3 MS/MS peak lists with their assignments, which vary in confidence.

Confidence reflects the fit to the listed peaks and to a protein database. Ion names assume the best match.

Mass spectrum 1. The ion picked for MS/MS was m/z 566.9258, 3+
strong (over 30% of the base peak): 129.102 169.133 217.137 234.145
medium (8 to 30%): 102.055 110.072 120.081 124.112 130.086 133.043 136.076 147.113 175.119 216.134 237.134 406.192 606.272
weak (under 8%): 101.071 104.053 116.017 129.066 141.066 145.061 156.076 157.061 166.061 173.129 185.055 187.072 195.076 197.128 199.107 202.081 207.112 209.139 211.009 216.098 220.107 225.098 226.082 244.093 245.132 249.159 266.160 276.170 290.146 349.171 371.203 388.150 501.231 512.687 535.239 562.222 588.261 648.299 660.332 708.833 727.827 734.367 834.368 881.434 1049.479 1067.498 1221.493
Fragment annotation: y1 +K (147.113); y2 +S (234.145); y3 +N[Deamidated] (349.171); y4 +G (406.192); y5 +E (535.239); y6 +A (606.272); y7 +K (734.367); y8 +F (881.434); y10 +GE (1067.498); y14 2+ (727.827); b2 +LM (245.132); y1-H2O (129.102); y1-NH3 (130.086); y2-H2O (216.134); y6-H2O (588.261); y10-H2O (1049.479); a2 (217.137); immonium E (102.055); immonium M (104.053); immonium F (120.081)
Matches:
1. LMGSNEGEFKAEGN[Deamidated]SK, probability 0.99
Elemental formula: C70H111N19O28S
Calculated mass: 1697.7567 Da
From protein: Collagen alpha-1(III) chain (COL3A1, P02461)
Organism: Homo sapiens

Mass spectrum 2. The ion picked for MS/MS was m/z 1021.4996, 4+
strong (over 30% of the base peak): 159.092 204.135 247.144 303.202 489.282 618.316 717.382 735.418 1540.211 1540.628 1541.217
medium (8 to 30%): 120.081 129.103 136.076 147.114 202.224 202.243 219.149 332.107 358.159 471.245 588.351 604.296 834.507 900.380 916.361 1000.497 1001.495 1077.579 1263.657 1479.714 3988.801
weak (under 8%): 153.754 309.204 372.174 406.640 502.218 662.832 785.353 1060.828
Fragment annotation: y1 +K (147.114); y2 +G (204.135); y3 +V (303.202); y4 +W (489.282); y5 +V (588.351); y6 +F (735.418); y9 +DQV (1077.579); y10 +W (1263.657); y12 +DT (1479.714); b2 +FV (247.144); b5 +IEE (618.316); b6 +V (717.382); b9 +PGE (1000.497); y1-H2O (129.103); a2 (219.149); int. TDD (332.107); int. EEV (358.159); int. IEE (372.174); int. VIEE (471.245); immonium F (120.081); immonium W (159.092); b9 13C (1001.495)
Matches:
1. FVIEEVPGELM[Oxidation]QEDLATDDVMLLDTWDQVFVWVGK, probability 0.50
2. FVIEEVPGELMQEDLATDDVM[Oxidation]LLDTWDQVFVWVGK, probability 0.40
The doubt is over which residue is modified.
From protein: Gelsolin (GSN, P06396)
Organism: Homo sapiens

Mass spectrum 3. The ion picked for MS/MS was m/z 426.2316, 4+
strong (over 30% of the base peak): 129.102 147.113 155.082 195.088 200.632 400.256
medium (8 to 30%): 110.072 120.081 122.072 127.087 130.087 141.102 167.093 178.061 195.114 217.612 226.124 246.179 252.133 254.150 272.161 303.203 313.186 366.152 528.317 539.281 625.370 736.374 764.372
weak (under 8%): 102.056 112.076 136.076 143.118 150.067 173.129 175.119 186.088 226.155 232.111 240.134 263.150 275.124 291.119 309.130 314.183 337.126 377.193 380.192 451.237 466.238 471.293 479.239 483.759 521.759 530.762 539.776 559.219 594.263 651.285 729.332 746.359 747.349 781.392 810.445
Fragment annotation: y1 +K (147.113); y2 +V (246.179); y3 +G (303.203); y4 +P (400.256); y4 2+ (200.632); y5 +A (471.293); y6 +G (528.317); y7 +P (625.370); y7 2+ (313.186); y9 +GQ (810.445); b2 +GH (195.088); b3 +N (309.130); b4 +G (366.152); b5 +L (479.239); b6 +D (594.263); b7 +G (651.285); b8 +L (764.372); b11 2+ +KGQ (539.281); y1-H2O (129.102); y1-NH3 (130.087); b3-H2O (291.119); b8-H2O (746.359); b8-NH3 (747.349); b10-H2O 2+ (466.238); b11-NH3 2+ (530.762); a2 (167.093); a8 (736.374); int. PG-CO (127.087); int. PG (155.082); int. GQ (186.088); int. PGV (254.150); int. KGQ (314.183); int. PGAPG (380.192); immonium H (110.072)
Matches:
1. GHNGLDGLKGQPGAPGVK, probability 0.99
Elemental formula: C73H120N24O23
Calculated mass: 1700.8958 Da
From protein: Collagen alpha-2(I) chain (COL1A2, P08123)
Organism: Homo sapiens

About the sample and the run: The sample is from Homo sapiens. Protein cleavage by trypsin. Fragmentation by HCD.